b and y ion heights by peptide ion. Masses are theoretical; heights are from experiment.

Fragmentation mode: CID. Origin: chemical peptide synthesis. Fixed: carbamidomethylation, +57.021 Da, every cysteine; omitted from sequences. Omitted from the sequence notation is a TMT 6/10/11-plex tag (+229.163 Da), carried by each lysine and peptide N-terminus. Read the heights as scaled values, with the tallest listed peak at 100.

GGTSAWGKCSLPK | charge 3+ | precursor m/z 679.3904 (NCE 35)
[287.192,3] [b1]
[344.213,3] [b2]
[376.276,17] [y1]
[417.241,2] [y5 2+]
[445.261,4] [b3]
[473.328,100] [y2]
[532.293,8] [b4]
[586.413,12] [y3]
[595.870,7] [y6 2+]
[602.348,34] [b8 2+]
[603.330,33] [b5]
[624.381,29] [y7 2+]
[682.363,4] [b9 2+]
[717.421,28] [y8 2+]
[725.879,44] [b10 2+]
[752.939,8] [y9 2+]
[782.421,51] [b11 2+]
[789.409,11] [b6]
[796.455,8] [y10 2+]
[830.948,3] [b12 2+]
[833.475,17] [y5]
[846.431,7] [b7]
[846.979,6] [y11 2+]
[875.490,9] [y12 2+]
[1203.689,5] [b8]
[1247.755,3] [y7]
[1450.751,1] [b10]
[1563.835,5] [b11]

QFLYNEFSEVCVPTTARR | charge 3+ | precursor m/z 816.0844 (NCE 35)
[331.220,4] [y2]
[351.206,19] [y6 2+]
[358.229,27] [b1]
[400.741,8] [y7 2+]
[402.257,4] [y3]
[480.756,8] [y8 2+]
[503.305,2] [y4]
[505.297,29] [b2]
[530.290,100] [y9 2+]
[594.811,6] [y10 2+]
[604.353,4] [y5]
[618.381,69] [b3]
[638.327,8] [y11 2+]
[701.405,50] [y6]
[776.383,19] [y13 2+]
[781.445,69] [b4]
[800.474,19] [y7]
[833.404,12] [y14 2+]
[895.488,40] [b5]
[914.936,33] [y15 2+]
[960.504,17] [y8]
[971.478,35] [y16 2+]
[1024.530,90] [b6]
[1045.012,100] [y17 2+]
[1059.573,10] [y9]
[1136.567,92] [b17 2+]
[1171.599,35] [b7]
[1188.615,2] [y10]
[1258.631,23] [b8]
[1275.647,4] [y11]
[1387.673,38] [b9]
[1486.742,12] [b10]
[1646.772,4] [b11]
[1745.841,8] [b12]

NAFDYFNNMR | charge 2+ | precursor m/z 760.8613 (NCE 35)
[306.159,2] [y2]
[344.213,11] [b1]
[415.250,10] [b2]
[420.202,2] [y3]
[534.245,5] [y4]
[562.319,10] [b3]
[677.346,95] [b4]
[681.314,3] [y5]
[840.409,15] [b5]
[844.377,100] [y6]
[959.404,12] [y7]
[987.477,11] [b6]
[1101.520,7] [b7]
[1106.472,12] [y8]
[1177.510,10] [y9]
[1215.563,6] [b8]
[1346.604,5] [b9]

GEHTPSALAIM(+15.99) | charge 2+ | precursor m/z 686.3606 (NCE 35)
[279.137,10] [y2]
[350.174,5] [y3]
[455.235,7] [b7 2+]
[463.258,4] [y4]
[511.777,33] [b8 2+]
[534.296,1] [y5]
[547.296,100] [b9 2+]
[553.293,5] [b3]
[603.838,99] [b10 2+]
[654.341,88] [b4]
[718.380,12] [y7]
[819.428,2] [y8]
[838.426,3] [b6]
[909.463,8] [b7]
[1022.547,20] [b8]
[1093.584,23] [b9]
[1206.668,5] [b10]

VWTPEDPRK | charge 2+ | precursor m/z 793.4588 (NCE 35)
[329.239,2] [b1]
[376.276,3] [y1]
[515.318,2] [b2]
[616.366,5] [b3]
[629.430,100] [y3]
[842.461,2] [b5]
[957.488,85] [b6]
[970.552,2] [y6]
[1257.679,2] [y8]